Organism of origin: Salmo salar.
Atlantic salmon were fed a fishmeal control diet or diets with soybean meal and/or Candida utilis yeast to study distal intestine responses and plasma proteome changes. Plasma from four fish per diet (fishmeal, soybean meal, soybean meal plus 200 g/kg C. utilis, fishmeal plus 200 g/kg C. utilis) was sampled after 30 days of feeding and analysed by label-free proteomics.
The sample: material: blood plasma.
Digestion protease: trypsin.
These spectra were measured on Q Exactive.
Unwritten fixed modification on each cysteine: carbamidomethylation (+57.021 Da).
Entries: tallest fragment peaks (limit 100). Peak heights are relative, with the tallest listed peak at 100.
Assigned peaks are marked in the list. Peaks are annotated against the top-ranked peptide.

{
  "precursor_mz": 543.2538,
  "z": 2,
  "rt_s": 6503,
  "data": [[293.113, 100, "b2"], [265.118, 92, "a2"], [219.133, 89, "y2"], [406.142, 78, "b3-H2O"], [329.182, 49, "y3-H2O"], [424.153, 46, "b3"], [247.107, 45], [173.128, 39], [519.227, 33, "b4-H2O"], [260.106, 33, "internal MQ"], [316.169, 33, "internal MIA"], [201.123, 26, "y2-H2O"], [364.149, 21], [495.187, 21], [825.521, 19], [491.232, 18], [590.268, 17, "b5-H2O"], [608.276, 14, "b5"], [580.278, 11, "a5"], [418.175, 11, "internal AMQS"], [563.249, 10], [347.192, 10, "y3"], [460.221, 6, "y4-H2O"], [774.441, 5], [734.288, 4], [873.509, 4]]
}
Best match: EYMIAMQSL [99%]
Error: -0.2 ppm
Observed mass: 1084.493 Da
Peptide ends: one end was not made by the enzyme